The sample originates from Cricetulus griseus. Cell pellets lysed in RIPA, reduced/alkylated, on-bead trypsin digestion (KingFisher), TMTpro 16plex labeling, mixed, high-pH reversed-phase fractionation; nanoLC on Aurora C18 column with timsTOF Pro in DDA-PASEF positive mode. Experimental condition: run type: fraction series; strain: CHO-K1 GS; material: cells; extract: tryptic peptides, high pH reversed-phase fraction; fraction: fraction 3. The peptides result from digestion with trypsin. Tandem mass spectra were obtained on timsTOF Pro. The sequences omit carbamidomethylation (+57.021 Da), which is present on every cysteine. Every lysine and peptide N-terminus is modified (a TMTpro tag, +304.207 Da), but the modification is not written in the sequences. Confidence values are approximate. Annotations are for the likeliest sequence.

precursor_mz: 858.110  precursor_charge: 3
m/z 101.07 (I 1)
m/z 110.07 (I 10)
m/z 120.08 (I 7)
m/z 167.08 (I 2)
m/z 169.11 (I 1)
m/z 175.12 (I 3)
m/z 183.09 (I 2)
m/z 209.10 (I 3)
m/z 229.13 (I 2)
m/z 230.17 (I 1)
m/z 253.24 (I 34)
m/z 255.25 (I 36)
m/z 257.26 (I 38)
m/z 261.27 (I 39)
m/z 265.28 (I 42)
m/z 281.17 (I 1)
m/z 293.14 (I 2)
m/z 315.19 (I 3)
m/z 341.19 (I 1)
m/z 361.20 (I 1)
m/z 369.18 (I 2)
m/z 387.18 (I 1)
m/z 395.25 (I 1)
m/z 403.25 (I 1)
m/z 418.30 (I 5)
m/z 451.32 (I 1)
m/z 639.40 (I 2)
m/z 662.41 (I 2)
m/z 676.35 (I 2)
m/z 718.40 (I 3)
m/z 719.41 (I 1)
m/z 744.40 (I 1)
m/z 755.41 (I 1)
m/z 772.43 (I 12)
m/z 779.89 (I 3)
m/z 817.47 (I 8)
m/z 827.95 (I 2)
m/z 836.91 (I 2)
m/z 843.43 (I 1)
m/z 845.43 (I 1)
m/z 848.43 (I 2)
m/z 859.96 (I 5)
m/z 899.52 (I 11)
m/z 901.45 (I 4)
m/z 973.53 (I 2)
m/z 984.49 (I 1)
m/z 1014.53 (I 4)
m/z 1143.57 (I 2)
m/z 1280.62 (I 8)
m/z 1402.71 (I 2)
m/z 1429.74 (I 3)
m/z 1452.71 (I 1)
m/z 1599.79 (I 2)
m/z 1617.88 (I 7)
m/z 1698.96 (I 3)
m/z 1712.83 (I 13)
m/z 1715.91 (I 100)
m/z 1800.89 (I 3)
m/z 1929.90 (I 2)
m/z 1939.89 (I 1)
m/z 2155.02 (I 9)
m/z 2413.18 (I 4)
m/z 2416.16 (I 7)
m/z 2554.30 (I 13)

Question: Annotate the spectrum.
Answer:
y1: 175.12
y7: 772.43
y9: 1014.53
y10: 1143.57
y11: 1280.62
y13: 1452.71
y14: 1599.79
y17: 1929.90
y19: 2155.02
b1: 418.30
b6: 973.53
b10: 1429.74
b11++: 779.89
b12++: 836.91
b13: 1800.89
y7-NH3: 755.41
b15-NH3++: 984.49
imm(H): 110.07
imm(F): 120.08

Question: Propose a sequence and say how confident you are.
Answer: LPQSQDFTAHENQPSVLNSR [0.99]

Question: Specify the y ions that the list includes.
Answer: y1, y7, y9, y10, y11, y13, y14, y17 and y19.

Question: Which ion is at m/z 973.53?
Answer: The peak at m/z 973.53 is assigned to b6, which represents the first 6 residues (LPQSQD), charge 1+.

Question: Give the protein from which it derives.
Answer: Torsin-1A-interacting protein 1 (Tor1aip1, A0A9J7G567), residues 274 to 293.